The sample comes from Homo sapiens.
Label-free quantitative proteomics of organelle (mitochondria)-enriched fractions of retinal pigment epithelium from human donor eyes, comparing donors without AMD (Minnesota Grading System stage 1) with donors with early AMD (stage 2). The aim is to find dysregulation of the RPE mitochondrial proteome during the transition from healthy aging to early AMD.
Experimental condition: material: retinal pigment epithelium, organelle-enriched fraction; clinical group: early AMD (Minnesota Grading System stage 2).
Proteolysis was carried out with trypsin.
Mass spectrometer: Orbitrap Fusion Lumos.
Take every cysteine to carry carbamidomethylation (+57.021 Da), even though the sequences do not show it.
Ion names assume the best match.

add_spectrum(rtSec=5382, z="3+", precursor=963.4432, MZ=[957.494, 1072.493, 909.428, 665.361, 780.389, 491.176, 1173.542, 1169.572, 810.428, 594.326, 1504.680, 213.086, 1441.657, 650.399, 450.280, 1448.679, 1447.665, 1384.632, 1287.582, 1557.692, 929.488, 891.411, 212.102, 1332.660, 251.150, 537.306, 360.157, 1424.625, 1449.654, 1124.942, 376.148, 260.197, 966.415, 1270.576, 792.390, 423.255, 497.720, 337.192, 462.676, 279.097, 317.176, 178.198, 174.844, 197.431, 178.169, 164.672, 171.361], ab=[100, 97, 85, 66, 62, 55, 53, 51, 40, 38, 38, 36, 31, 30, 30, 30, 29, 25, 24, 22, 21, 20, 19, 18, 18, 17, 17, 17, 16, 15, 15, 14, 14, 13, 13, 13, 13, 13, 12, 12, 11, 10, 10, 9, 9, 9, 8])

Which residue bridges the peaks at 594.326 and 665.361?
Between the peaks lies a gap of 71.035, matching alanine (A), for which the residue mass is 71.037.

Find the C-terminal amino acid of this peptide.
Lysine, symbol K.

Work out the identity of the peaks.
260.197: y2+ | 423.255: y3+ | 594.326: y5+ | 665.361: y6+ | 780.389: y7+ | 909.428: y8+ | 1072.493: y9+ | 1173.542: y10+ | 1287.582: y11+ | 1384.632: y12+ | 1441.657: y13+ | 966.415: y17++ | 337.192: b3+ | 450.280: b4+ | 537.306: b5+ | 650.399: b6+ | 810.428: b7+ | 957.494: b8+ | 1169.572: b10+ | 1447.665: b12+ | 1504.680: b13+ | 891.411: y8-H2O+ | 1424.625: y13-NH3+ | 212.102: int PN | 213.086: int PD | 251.150: int HL | 279.097: int DY | 360.157: int FPD | 376.148: int PDY | 491.176: int PDYD | 1448.679: b12+ isotope

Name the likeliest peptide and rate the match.
KAHLSICFPDYDGPNTYEDAGNYIK
Certainty: 99%

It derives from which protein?
Guanine nucleotide-binding protein G(t) subunit alpha-1 (GNAT1, P11488), residues 276 to 300.

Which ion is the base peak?
At m/z 957.494 the ion is b8+, which denotes the first 8 residues (KAHLSICF), charge 1+.